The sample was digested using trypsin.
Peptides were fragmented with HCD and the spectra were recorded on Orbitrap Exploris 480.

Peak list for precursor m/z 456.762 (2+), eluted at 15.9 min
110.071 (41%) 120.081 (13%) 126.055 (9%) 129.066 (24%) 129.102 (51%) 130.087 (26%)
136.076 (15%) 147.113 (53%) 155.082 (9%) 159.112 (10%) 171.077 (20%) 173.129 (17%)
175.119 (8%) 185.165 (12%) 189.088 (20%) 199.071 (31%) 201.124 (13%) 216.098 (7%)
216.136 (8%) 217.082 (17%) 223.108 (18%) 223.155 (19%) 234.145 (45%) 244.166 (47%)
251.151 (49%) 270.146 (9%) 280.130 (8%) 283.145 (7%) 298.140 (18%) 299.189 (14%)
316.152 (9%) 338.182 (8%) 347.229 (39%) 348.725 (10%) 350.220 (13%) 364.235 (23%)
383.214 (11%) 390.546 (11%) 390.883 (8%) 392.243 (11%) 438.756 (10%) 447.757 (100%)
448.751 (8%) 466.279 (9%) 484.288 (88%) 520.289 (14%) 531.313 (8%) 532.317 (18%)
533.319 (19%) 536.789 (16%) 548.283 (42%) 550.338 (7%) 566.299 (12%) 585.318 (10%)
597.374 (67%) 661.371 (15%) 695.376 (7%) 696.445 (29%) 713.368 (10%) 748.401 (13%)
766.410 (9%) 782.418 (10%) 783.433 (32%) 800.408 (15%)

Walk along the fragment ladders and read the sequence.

A neutral mass of 911.509 Da follows from the precursor at m/z 456.762 with charge 2+.

y ladder, read from the C-terminal end, beginning with water plus a proton (19.018):
y1 147.113: +128.095 = K
y2 234.145: +87.032 = S
y3 347.229: +113.084 = L/I
y4 484.288: +137.059 = H
y5 597.374: +113.086 = L/I
y6 696.445: +99.071 = V
Intact peptide (MH+) less the final y ion: 216.07 = maybe D + T, or E + S; order not shown

b series, reading in from the N-terminus, initial value a proton (1.007):
b2 217.082: +216.075 = maybe D + T, or E + S; order not shown
b3 316.152: +99.070 = V
b5 566.299: +250.147 = maybe H + L/I; order not shown
b7 766.410: +200.111 = maybe L/I + S, or T + V; order not shown
From the final b ion to the full peptide (MH+, water subtracted): 128.10 = K

From these steps alone: {216.075}VLHLSK. Leu and Ile weigh the same, so both are written L.

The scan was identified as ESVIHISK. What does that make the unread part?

- ES: calculated 216.075, observed 216.075
Total: 911.508 Da calculated, 911.509 Da from the precursor.

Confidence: firm, 99%
Peak labels: {"147.113": "y1+ +K", "234.145": "y2+ +S", "347.229": "y3+ +I", "484.288": "y4+ +H", "597.374": "y5+ +I", "299.189": "y5++", "696.445": "y6+ +V", "348.725": "y6++", "392.243": "y7++ +S", "217.082": "b2+ +ES", "316.152": "b3+ +V", "566.299": "b5+ +IH", "766.410": "b7+ +IS", "129.102": "y1-H2O+", "130.087": "y1-NH3+", "216.136": "y2-H2O+", "466.279": "y4-H2O+", "199.071": "b2-H2O+", "298.140": "b3-H2O+", "548.283": "b5-H2O+", "661.371": "b6-H2O+", "748.401": "b7-H2O+", "189.088": "a2+", "447.757": "prec-H2O++", "173.129": "int(IS-CO)", "201.124": "int(IS)", "223.155": "int(IH-CO)", "251.151": "int(IH)", "338.182": "int(HIS)", "350.220": "int(VIH)", "364.235": "int(IHI)", "110.071": "immonium H"}